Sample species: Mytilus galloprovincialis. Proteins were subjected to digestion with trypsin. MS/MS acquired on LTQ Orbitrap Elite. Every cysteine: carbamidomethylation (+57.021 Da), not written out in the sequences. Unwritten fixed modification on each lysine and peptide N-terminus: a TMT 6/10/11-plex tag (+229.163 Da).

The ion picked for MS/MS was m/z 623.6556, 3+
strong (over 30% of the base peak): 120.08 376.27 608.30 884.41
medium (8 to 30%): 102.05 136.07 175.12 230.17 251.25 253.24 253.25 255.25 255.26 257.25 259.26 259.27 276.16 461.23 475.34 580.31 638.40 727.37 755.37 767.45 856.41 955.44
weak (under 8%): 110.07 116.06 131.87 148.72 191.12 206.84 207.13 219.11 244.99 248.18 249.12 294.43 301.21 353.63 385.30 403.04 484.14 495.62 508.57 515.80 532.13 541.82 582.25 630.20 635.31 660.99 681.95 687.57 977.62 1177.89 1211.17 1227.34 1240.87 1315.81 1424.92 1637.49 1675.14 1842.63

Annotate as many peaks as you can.
376.27 (y1 +K), 475.34 (y2 +V), 638.40 (y3 +Y), 767.45 (y4 +E), 301.21 (b1 +A), 461.23 (b2 +C), 608.30 (b3 +F), 755.37 (b4 +F), 884.41 (b5 +E), 955.44 (b6 +A), 580.31 (a3), 727.37 (a4), 856.41 (a5), 191.12 (internal AF-CO), 219.11 (internal AF), 102.05 (imm(E)), 120.08 (imm(F)), 136.07 (imm(Y)), 230.17 (intact tag)

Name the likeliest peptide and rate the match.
{"ACFFEAFEYVK": "99%"}

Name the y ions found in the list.
y1, y2, y3 and y4.

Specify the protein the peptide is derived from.
Regulator of microtubule dynamics protein 1 (MGAL_10B019726, A0A8B6DZL5), residues 128 to 138; the same sequence is also encoded elsewhere (other genes: 1).

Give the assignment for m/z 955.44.
m/z 955.44 is identified as b6, representing the first 6 residues (ACFFEA), charge 1+.